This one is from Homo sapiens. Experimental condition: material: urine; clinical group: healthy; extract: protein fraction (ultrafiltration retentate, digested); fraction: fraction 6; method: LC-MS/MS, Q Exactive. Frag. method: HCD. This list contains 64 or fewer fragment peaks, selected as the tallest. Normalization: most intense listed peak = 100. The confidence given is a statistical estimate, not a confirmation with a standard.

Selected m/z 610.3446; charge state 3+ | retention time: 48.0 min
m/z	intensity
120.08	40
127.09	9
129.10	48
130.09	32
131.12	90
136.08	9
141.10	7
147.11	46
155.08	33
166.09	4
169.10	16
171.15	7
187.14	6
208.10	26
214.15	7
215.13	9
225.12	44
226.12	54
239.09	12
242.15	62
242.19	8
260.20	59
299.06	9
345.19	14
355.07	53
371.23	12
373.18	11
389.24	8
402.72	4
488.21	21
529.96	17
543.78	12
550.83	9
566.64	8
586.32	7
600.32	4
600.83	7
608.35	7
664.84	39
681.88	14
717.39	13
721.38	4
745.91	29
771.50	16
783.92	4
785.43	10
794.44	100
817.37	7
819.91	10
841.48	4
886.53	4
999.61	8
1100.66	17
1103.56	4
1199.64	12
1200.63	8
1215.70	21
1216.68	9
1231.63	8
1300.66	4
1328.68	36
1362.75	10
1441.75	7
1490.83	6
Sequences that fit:
1. IQPGAFDTLDRLLELK (firm)
PTMs: none
Formula: C83H137N21O25
Theoretical neutral mass: 1828.0094 Da
Mass error: +1.4 ppm
Explained intensity: 63%
Backbone bonds with an ion: 12 of 15
From protein: Vasorin (VASN, Q6EMK4)
Observed mass: 1828.012 Da
Stretches of unproven order: I1-Q2, R11-L13
Fragment matches:
120.08	40	immonium F
127.09	9	int PG-CO
129.10	48	y1-H2O
130.09	32	y1-NH3
131.12	90	unknown
136.08	9	unknown
141.10	7	unknown
147.11	46	y1
155.08	33	int PG
166.09	4	unknown
169.10	16	unknown
171.15	7	unknown
187.14	6	unknown
208.10	26	unknown
214.15	7	a2
215.13	9	unknown
225.12	44	b2-NH3
226.12	54	int QP
239.09	12	unknown
242.15	62	b2
242.19	8	y2-H2O
260.20	59	y2
299.06	9	unknown
345.19	14	unknown
355.07	53	unknown
371.23	12	y3-H2O
373.18	11	int PGAF
389.24	8	y3
402.72	4	unknown
488.21	21	int PGAFD
529.96	17	y14³⁺
543.78	12	unknown
550.83	9	y9²⁺
566.64	8	unknown
586.32	7	unknown
600.32	4	unknown
600.83	7	unknown
608.35	7	y10²⁺
664.84	39	unknown
681.88	14	y11²⁺
717.39	13	y12²⁺
721.38	4	unknown
745.91	29	y13²⁺
771.50	16	y6
783.92	4	unknown
785.43	10	b14²⁺
794.44	100	y14²⁺
817.37	7	unknown
819.91	10	unknown
841.48	4	unknown
886.53	4	y7
999.61	8	y8
1100.66	17	y9
1103.56	4	unknown
1199.64	12	unknown
1200.63	8	unknown
1215.70	21	y10
1216.68	9	unknown
1231.63	8	unknown
1300.66	4	unknown
1328.68	36	unknown
1362.75	10	y11
1441.75	7	unknown
1490.83	6	y13